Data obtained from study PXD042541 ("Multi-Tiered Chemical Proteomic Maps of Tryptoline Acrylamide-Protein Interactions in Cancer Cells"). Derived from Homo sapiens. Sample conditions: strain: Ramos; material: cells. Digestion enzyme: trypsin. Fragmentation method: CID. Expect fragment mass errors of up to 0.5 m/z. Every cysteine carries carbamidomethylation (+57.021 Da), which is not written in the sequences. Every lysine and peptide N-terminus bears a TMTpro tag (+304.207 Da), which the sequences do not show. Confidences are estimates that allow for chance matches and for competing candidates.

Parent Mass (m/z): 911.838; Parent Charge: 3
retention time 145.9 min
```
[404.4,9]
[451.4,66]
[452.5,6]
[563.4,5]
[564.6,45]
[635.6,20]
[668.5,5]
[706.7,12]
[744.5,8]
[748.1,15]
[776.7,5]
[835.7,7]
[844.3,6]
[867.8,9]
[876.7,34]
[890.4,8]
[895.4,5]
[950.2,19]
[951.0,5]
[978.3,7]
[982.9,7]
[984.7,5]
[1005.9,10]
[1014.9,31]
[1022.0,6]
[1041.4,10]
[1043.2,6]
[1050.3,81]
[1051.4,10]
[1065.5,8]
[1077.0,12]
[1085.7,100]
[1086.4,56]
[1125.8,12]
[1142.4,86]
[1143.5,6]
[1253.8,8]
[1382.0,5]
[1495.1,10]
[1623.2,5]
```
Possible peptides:
#1 VTYGTEGLQQLQEFEAAIK [0.99]
PTMs: only the fixed ones; Formula: C111[13C]14H199N25[15N]4O38; Bonds covered: 13 of 18; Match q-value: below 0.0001; Source protein: A-kinase anchor protein 9 (AKAP9, Q99996); Protein positions: 183-201; Observed mass: 2732.492 Da; Order not fixed by the main ion series: T2-Y3, G4-E6, G7-L8, Q12-E13
Fragment matches:
451.4: y1
564.6: y2
635.6: y3
706.7: y4
835.7: y5
982.9: y6
890.4: y13++
404.4: b1
668.5: b3
1125.8: b8
563.4: b8++
1253.8: b9
1382.0: b10
1495.1: b11
748.1: b11++
876.7: b13++
950.2: b14++
1014.9: b15++
1050.3: b16++
1085.7: b17++
1142.4: b18++
867.8: b13-H2O++
1041.4: b16-H2O++
984.7: a7
1077.0: b17-H2O++ or b17-NH3++
452.5: y1 M+1